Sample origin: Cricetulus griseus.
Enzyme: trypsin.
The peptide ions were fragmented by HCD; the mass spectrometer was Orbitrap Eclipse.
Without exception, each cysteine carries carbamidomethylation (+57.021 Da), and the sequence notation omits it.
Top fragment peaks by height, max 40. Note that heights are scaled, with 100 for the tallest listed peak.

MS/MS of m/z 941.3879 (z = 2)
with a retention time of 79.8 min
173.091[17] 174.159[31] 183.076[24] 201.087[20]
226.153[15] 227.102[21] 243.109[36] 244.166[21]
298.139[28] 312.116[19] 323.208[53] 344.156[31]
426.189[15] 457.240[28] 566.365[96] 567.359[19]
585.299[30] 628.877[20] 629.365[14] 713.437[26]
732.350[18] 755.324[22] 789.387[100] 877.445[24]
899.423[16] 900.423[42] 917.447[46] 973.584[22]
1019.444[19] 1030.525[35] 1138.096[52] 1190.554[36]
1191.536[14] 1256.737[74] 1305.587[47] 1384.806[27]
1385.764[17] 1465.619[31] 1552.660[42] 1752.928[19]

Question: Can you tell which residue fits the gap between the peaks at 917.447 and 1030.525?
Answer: The step is 113.078; leucine or isoleucine (L/I) has residue mass 113.084 and matches it.

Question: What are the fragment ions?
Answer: 173.09 a2 | 183.08 b2-H2O | 201.09 b2 | 243.11 y2 | 312.12 b3-H2O | 344.16 y3 | 457.24 y4 | 585.30 y5 | 789.39 y7 | 900.42 y8-NH3 | 917.45 y8 | 1030.53 y9 | 1190.55 y10 | 1305.59 y11 | 1465.62 y12 | 1552.66 y13

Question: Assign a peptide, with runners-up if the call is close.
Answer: EAESCDCLQGFQLTHS
Confidence: firm, 99%

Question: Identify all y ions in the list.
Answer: y2, y3, y4, y5, y7, y8, y9, y10, y11, y12 and y13.